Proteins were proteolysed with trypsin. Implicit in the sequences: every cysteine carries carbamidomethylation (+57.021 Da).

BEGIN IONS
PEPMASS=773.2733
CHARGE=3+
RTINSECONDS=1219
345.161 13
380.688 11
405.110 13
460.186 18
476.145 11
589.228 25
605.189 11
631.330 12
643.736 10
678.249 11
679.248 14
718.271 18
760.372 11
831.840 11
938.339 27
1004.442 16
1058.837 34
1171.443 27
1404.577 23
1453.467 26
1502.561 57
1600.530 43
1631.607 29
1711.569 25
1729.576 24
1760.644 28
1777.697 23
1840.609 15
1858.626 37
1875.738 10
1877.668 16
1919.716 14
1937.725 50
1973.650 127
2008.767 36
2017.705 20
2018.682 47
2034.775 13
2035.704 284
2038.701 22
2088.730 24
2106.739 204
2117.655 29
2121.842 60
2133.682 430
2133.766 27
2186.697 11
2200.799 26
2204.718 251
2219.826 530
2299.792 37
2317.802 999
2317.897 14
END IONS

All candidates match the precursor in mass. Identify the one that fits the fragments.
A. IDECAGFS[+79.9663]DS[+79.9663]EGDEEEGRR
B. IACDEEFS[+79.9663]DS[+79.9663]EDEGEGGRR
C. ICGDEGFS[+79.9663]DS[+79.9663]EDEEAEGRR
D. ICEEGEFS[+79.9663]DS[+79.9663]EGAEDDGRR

Candidate B: IACDEEFS[+79.9663]DS[+79.9663]EDEGEGGRR. Matches (b and y ions) = 3 for A, 17 for B, 1 for C and 9 for D.

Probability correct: 99%
Labelled peaks: 631.330 [y(6)]; 760.372 [y(7)]; 380.688 [y(7)++]; 1004.442 [y(9)]; 1171.443 [y(10)]; 643.736 [y(11)++]; 1453.467 [y(12)]; 1600.530 [y(13)]; 1729.576 [y(14)]; 1858.626 [y(15)]; 1973.650 [y(16)]; 2133.682 [y(17)]; 2204.718 [y(18)]; 345.161 [b(3)]; 460.186 [b(4)]; 589.228 [b(5)]; 718.271 [b(6)]; 678.249 [y(12)-H3PO4++]; 1502.561 [y(13)-H3PO4]; 1631.607 [y(14)-H3PO4]; 1711.569 [y(14)-H2O]; 1760.644 [y(15)-H3PO4]; 1840.609 [y(15)-H2O]; 938.339 [y(16)-H3PO4++]; 2035.704 [y(17)-H3PO4]; 1058.837 [y(17)-NH3++]; 2106.739 [y(18)-H3PO4]; 2186.697 [y(18)-H2O]; 2317.802 [prec]; 405.110 [int(CDE)]; 476.145 [int(ACDE)]